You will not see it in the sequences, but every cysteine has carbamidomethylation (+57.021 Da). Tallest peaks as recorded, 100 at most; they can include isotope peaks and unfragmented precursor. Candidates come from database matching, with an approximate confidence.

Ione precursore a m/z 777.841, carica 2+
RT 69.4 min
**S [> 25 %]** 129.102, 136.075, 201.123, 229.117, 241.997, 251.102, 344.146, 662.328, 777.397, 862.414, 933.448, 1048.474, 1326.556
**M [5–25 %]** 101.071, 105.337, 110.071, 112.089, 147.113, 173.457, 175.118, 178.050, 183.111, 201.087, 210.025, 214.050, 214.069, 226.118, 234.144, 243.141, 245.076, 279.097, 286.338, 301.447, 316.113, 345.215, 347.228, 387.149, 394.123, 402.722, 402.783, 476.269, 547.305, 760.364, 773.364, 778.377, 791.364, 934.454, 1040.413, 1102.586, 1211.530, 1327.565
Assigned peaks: y1 +K at 147.113, y2 +S at 234.144, y3 +L at 347.228, y4 +E at 476.269, y5 +A at 547.305, y6 +D at 662.328, y7 +E at 791.364, y8 +A at 862.414, y9 +A at 933.448, y10 +D at 1048.474, y11 +Y at 1211.530, y12 +D at 1326.556, b2 +VE at 229.117, b3 +D at 344.146, y1-H2O at 129.102, y7-H2O at 773.364, a2 at 201.123, int AE at 201.087, int ED at 245.076, int DY-CO at 251.102, int DY at 279.097, int AED at 316.113, int DAAE at 387.149, int DYD at 394.123, imm. Y at 136.075, y9 isotope at 934.454, y12 isotope at 1327.565
Proposed peptides:
1. VEDYDAAEDAELSK, 99%
Modifications: none
Elemental formula: C65H99N15O29
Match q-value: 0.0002
Residues whose order the peaks leave open: V1-E2

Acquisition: Sample species: Sus scrofa domesticus. The sample was digested using trypsin. Setup: Q Exactive HF, HCD.